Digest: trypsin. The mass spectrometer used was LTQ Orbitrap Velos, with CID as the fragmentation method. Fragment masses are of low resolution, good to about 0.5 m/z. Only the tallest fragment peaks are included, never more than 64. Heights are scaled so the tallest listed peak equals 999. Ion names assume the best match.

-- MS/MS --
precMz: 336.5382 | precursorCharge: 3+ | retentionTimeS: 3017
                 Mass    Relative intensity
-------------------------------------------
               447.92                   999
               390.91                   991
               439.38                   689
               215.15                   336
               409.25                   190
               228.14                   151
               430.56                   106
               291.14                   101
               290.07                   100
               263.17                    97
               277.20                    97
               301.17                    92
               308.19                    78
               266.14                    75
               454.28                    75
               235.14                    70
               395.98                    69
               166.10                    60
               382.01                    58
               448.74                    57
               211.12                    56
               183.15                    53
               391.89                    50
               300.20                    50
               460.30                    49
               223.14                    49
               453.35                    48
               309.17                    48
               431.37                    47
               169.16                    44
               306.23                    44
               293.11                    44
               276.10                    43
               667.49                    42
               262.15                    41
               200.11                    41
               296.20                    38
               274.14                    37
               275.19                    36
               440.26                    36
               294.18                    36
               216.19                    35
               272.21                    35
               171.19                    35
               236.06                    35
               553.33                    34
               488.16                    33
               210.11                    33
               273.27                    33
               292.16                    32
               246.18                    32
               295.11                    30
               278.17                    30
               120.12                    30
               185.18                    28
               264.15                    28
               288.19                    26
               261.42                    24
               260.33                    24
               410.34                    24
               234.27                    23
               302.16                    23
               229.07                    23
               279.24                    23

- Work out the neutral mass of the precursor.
  1006.593 Da; that is (m/z − 1.00728) times 3.

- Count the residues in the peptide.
  9 amino acid residues.

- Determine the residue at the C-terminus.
  K, lysine.

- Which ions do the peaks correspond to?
  260.33 [y2 +LK]; 454.28 [y4 +HG]; 553.33 [y5 +V]; 277.20 [y5++]; 667.49 [y6 +N]; 390.91 [y7++ +L]; 447.92 [y8++ +N]; 228.14 [b2 or b4++]

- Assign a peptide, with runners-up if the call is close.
  LNLNVHGLK
Reliability: 99%